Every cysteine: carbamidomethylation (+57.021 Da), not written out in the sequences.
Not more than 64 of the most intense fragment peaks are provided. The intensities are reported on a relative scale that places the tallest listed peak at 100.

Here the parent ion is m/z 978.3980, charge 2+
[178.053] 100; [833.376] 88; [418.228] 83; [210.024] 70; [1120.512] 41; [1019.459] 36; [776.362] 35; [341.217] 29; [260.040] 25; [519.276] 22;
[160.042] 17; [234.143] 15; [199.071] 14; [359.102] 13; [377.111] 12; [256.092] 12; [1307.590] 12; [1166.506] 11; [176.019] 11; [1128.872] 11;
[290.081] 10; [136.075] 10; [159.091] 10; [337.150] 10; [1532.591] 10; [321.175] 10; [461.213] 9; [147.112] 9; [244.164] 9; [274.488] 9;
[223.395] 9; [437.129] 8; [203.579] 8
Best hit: GSECSEWTWGPCTPSSK, near certain, 99%
Modifications: only the fixed ones | Precursor mass error: -0.6 ppm | Bonds covered: 9 of 16 | Protein: Midkine (Mdk, P12025) | Neutral mass: 1954.781 Da | Order not fixed by the main ion series: G1-W7, P11-C12
Labelled peaks: 147.112: y1, 234.143: y2, 321.175: y3, 418.228: y4, 519.276: y5, 776.362: y7, 833.376: y8, 1019.459: y9, 1120.512: y10, 256.092: b3-H2O, 290.081: int EC, 359.102: int SEC-H2O, 377.111: int SEC, 159.091: imm(W)

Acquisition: Biological source: Mus musculus. Sample conditions: strain: C57BL/6J; material: testis; time: 8 weeks of age; extract: calmodulin immunoprecipitation eluate. The digest was prepared with trypsin. MS used: Q Exactive HF. Peaks come from MaxQuant's processed lists, in which most multiply charged fragments are given as 1+.